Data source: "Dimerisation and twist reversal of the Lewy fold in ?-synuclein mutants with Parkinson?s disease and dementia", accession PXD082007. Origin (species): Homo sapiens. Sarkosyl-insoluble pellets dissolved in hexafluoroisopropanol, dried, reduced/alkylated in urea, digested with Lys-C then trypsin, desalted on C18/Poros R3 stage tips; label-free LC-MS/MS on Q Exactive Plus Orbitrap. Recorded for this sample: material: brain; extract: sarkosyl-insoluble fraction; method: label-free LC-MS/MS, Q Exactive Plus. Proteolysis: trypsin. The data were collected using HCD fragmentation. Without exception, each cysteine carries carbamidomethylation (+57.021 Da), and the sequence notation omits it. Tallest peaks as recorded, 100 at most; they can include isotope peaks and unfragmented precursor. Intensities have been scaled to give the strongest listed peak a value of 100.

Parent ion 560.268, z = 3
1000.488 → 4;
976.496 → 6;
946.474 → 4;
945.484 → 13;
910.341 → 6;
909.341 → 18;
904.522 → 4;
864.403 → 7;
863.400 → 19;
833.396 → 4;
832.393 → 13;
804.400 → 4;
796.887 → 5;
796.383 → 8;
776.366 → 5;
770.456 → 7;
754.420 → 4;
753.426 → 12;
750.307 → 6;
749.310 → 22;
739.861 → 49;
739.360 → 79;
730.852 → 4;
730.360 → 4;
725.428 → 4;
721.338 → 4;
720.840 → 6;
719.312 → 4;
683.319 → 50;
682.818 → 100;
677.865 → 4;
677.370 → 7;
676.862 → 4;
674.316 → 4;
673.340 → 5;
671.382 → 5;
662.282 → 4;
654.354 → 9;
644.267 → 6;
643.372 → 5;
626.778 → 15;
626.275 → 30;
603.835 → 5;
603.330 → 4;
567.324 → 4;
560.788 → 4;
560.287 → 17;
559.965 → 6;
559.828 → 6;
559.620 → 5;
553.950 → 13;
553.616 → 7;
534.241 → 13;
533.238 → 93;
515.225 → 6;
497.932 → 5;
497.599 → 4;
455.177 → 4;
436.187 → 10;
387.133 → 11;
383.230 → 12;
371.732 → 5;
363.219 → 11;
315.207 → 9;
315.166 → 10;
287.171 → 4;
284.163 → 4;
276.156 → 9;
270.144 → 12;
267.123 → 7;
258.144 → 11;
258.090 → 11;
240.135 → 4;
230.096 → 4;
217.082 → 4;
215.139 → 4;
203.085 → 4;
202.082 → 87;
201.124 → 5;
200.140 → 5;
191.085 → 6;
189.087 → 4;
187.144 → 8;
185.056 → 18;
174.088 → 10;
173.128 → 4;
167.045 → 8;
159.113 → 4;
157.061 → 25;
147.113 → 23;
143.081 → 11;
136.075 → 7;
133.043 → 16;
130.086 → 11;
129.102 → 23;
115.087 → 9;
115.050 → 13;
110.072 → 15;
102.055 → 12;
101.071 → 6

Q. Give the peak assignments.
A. 682.82: y11++; 533.24: y4; 202.08: b2; 739.36: y12++; 683.32: y11++ 13C; 739.86: y12++ 13C; 626.28: y10++; 129.10: y1-H2O; 147.11: y1; 749.31: y6; 185.06: b2-NH3; 909.34: y7; 133.04: imm. C(cam); 626.78: y10++ 13C; 534.24: y4 13C; 102.06: imm. E; 753.43: b7-NH3; 387.13: EPC internal; 258.09: PC internal; 130.09: y1-NH3; 258.14: y2-H2O; 436.19: y3; 315.17: b3; 174.09: a2; 654.35: b6-NH3; 276.16: y2; 796.38: y13++; 770.46: b7; 267.12: y4++; 644.27: y5-H2O; 910.34: y7 13C; 515.23: y4-H2O; 750.31: y6 13C; 796.89: y13++ 13C; 671.38: b6; 217.08: SE internal; 455.18: y7++; 284.16: b5-NH3++; 230.10: PC-CO internal; 203.09: b2 13C; 287.17: a3; 1000.49: b9-NH3; 730.85: y12-NH3++; 189.09: SE-CO internal; 662.28: y5; 567.32: b5-NH3; 730.36: y12-H2O++

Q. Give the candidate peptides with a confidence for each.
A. SNIIRSVCSEPCEK
Conf.: 99%

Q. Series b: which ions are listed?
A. b2, b3, b6 and b7.

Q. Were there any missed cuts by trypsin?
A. Cleavage was missed after R5, for a total of 1.